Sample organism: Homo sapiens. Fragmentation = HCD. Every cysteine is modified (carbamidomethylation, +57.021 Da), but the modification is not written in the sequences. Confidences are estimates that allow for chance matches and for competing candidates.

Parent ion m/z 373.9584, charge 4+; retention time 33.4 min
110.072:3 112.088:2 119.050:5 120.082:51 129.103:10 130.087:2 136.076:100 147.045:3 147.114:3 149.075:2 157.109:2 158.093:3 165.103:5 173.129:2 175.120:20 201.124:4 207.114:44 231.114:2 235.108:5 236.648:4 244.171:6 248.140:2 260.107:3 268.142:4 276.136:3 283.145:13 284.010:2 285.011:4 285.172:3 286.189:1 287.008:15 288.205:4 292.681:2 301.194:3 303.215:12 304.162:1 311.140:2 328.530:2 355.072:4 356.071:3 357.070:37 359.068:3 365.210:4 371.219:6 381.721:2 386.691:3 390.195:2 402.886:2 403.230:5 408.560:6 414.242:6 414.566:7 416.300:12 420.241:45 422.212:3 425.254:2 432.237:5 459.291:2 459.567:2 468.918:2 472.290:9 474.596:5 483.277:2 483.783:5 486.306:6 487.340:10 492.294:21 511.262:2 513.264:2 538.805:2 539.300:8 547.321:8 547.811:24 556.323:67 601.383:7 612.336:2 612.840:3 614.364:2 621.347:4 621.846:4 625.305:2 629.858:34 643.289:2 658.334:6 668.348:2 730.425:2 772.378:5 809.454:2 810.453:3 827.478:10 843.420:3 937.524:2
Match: AYFQRPENALKR
Conf.: 0.99
Other candidates: n/a
Mods: none; Chemical formula: C67H105N21O18; Calculated monoisotopic mass: 1491.7946 Da; Cleavages seen: 11 of 11; Protein match: Eukaryotic translation initiation factor 3 subunit A (EIF3A, Q14152); Position in protein: 3-14; Observed mass: 1491.804 Da; Residues the ladder does not order: none
Annotated peaks:
112.088  Imm-R-NH3
120.082  Imm-F
136.076  Imm-Y
157.109  y1-H2O
158.093  y1-NH3
175.120  y1
207.114  a2
235.108  b2
244.171  y4 2+
248.140  FQ-CO internal
276.136  FQ internal
283.145  YF-CO internal
286.189  y2-NH3
292.681  y5-NH3 2+
301.194  y5 2+
303.215  y2
311.140  YF internal
328.530  y8 3+
371.219  y9 3+
414.242  y7 2+
416.300  y3
420.241  y10 3+
432.237  FQR internal
474.596  y11 3+
483.783  y8-NH3 2+
487.340  y4
492.294  y8 2+
511.262  QRPE internal
547.321  y9-H2O 2+
547.811  y9-NH3 2+
556.323  y9 2+
601.383  y5
621.347  y10-NH3 2+
621.846  y10-NH3 2+ isotope
629.858  y10 2+
730.425  y6
810.453  y7-NH3
827.478  y7